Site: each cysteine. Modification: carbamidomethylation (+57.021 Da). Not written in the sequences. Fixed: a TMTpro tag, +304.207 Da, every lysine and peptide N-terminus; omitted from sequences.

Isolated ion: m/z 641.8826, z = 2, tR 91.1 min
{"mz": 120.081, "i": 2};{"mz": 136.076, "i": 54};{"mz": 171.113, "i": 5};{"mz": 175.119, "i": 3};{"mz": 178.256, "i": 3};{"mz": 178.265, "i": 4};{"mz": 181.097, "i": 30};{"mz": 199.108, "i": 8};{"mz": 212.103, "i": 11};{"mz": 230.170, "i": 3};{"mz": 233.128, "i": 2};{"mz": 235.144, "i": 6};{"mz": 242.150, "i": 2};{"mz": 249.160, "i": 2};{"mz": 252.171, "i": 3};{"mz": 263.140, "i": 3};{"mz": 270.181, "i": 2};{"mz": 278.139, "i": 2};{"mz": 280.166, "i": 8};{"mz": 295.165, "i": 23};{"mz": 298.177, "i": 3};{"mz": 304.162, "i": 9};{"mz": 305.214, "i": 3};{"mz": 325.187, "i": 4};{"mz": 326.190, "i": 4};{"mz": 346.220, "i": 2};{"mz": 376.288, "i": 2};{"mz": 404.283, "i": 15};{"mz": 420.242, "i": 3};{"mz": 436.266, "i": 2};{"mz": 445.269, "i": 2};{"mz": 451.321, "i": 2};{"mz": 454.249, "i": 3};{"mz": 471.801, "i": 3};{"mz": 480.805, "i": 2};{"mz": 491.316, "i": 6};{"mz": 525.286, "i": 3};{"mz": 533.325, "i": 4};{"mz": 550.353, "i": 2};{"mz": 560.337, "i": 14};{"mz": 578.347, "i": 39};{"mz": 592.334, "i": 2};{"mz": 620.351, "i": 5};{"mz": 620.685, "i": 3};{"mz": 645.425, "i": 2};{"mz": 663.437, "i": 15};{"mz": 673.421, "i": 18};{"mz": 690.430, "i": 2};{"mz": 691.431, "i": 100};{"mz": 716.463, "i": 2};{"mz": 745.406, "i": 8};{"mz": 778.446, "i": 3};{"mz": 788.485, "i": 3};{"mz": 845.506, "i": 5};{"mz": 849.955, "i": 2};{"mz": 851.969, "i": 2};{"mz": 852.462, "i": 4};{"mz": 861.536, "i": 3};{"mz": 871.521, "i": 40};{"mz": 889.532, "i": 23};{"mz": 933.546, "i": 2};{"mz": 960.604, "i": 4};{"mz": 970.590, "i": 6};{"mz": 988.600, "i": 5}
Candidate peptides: {"VSSLPTVYL": "near certain, 99%"}
Mods: only the fixed ones | Molecular formula: C54[13C]7H100N10[15N]2O17 | Calculated monoisotopic mass: 1281.7505 Da | Error: +0.1 ppm | Intensity explained: 78% | Neutral mass: 1281.751 Da
Peak identities:
- 295.165: y(2)
- 592.334: y(5)
- 404.283: b(1)
- 491.316: b(2)
- 578.347: b(3)
- 691.431: b(4)
- 788.485: b(5)
- 889.532: b(6)
- 988.600: b(7)
- 560.337: b(3)-H2O
- 673.421: b(4)-H2O
- 871.521: b(6)-H2O
- 970.590: b(7)-H2O
- 376.288: a(1)
- 550.353: a(3)
- 663.437: a(4)
- 861.536: a(6)
- 960.604: a(7)
- 171.113: internal-PT-CO
- 181.097: internal-PT-H2O
- 199.108: internal-PT
- 235.144: internal-VY-CO
- 263.140: internal-VY
- 280.166: internal-SLP-H2O
- 298.177: internal-SLP
- 136.076: Y immonium
- 305.214: cleaved tag

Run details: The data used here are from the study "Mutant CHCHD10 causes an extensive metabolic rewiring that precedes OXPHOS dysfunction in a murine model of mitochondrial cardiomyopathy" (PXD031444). Sample origin: Mus musculus. Conditions of this sample: material: heart. Proteolysis: trypsin. The fragmentation method was HCD, and the measurements were made on Orbitrap Fusion Lumos.